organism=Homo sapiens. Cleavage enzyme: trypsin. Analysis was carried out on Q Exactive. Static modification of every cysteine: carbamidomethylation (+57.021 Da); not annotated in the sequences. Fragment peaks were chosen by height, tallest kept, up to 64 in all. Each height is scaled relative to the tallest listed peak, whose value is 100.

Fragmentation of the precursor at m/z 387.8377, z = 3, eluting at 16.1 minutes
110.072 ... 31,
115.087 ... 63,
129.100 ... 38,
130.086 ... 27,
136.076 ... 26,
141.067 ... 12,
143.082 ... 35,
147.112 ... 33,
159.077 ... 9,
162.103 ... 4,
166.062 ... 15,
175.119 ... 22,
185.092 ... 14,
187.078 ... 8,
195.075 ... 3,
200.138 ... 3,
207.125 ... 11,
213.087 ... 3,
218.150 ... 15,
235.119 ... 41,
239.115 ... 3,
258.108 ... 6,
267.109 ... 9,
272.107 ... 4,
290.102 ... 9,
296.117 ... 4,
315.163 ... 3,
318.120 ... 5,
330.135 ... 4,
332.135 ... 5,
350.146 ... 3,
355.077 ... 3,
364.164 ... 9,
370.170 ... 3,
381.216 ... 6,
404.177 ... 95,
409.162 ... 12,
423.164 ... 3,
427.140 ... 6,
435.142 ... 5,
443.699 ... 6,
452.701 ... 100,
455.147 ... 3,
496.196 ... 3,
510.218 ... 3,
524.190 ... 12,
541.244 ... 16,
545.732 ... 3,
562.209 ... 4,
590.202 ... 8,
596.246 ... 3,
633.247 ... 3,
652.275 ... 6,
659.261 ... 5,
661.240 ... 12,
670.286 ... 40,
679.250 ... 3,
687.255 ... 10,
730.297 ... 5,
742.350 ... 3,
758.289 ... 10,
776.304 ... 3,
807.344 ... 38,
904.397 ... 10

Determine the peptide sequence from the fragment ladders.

From precursor m/z 387.8377 and charge 3+, the neutral mass comes to 1160.491 Da.

Reading from the C-terminal end, the y series starts at water plus a proton (19.018):
y1 147.112: +128.094 = K
y2 218.150: +71.038 = A
y3 381.216: +163.066 = Y
y4 541.244: +160.028 = C(+57.02)
y5 670.286: +129.042 = E
y6 807.344: +137.058 = H
y7 904.397: +97.053 = P
Delta (MH+ - last y): 257.10 = a gap, perhaps A + W, or C(+57.02) + P, or E + Q

b ladder, read from the N-terminal end, beginning with a proton (1.007):
b2 143.082: +142.075 = tentatively A + A
b3 258.108: +115.026 = D

Result: [142.075]DPHECYAK, incomplete where a mass is shown.

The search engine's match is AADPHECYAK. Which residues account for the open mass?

AA accounts for the 142.075 gap (calc. 142.074).
Calculated mass 1160.492 Da; observed 1160.491 Da.

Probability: 99%
Fragment annotation:
mz,ion
147.11,y(1)
218.15,y(2)
381.22,y(3)
541.24,y(4)
670.29,y(5)
807.34,y(6)
404.18,y(6)²⁺
904.40,y(7)
452.70,y(7)²⁺
510.22,y(8)²⁺
545.73,y(9)²⁺
143.08,b(2)
258.11,b(3)
130.09,y(1)-NH3
200.14,y(2)-H2O
652.28,y(5)-H2O
443.70,y(7)-H2O²⁺
115.09,a(2)
185.09,int DP-CO
207.13,int PH-CO
213.09,int DP
235.12,int PH
239.12,int HE-CO
267.11,int HE
350.15,int DPH
364.16,int PHE
427.14,int HEC
524.19,int PHEC
590.20,int HECY
687.26,int PHECY
758.29,int PHECYA
110.07,immonium H
136.08,immonium Y